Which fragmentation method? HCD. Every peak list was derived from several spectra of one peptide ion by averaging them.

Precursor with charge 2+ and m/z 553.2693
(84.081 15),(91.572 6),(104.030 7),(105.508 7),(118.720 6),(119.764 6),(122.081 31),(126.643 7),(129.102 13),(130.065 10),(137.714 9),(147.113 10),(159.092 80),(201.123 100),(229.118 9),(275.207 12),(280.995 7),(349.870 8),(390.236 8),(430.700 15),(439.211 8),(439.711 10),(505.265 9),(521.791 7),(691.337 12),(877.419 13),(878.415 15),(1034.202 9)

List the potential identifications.
DIWWDDKK
Chance of being right: 99%

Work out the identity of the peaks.
imm. K-NH3 (84.08), y1-H2O (129.10), y1 (147.11), imm. W (159.09), a2 (201.12), b2 (229.12), y2 (275.21), y3 (390.24), y6-NH3++ (430.70), y6++ (439.21), y4 (505.27), y5 (691.34), y6 (877.42), y6 isotope (878.42)